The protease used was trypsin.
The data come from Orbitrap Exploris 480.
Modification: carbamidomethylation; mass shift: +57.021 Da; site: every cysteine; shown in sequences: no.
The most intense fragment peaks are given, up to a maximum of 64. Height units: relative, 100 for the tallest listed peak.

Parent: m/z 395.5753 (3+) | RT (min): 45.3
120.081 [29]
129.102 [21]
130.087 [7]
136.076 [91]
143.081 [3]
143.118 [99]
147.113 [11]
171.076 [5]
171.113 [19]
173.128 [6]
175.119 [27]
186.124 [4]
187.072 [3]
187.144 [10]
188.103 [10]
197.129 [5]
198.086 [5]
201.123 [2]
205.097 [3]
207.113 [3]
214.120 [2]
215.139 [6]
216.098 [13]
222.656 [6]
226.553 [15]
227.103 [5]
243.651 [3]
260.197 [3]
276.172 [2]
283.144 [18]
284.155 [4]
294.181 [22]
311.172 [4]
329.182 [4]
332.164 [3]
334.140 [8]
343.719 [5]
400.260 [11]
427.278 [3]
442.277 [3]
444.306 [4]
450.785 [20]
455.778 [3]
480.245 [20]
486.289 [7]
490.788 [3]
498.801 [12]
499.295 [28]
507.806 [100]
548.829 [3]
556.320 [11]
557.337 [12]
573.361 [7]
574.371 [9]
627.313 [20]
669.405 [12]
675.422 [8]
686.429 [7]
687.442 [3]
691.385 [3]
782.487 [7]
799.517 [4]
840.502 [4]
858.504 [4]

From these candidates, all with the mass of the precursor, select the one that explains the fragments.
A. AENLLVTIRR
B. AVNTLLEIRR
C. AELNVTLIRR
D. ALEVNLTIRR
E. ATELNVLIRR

B
Matches among the b and y ions: 4 for A, 12 for B, 4 for C, 4 for D and 4 for E.

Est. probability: 0.99
What each peak is: 143.118: a2 | 171.113: b2 | 175.119: y1 | 186.124: int. VN-CO | 187.144: int. TL-CO | 188.103: int. NT-CO | 197.129: int. TL-H2O | 198.086: int. NT-H2O | 214.120: int. VN | 215.139: int. TL | 216.098: int. NT | 222.656: y3^2 | 311.172: int. NTL-H2O | 329.182: int. NTL | 343.719: y5^2 | 400.260: y6^2 | 427.278: y3-NH3 | 442.277: y7-NH3^2 | 444.306: y3 | 450.785: y7^2 | 498.801: y8-H2O^2 | 499.295: b5 | 507.806: y8^2 | 548.829: y9-NH3^2 | 556.320: y4-NH3 | 557.337: y9^2 | 669.405: y5-NH3 | 686.429: y5 | 782.487: y6-NH3 | 799.517: y6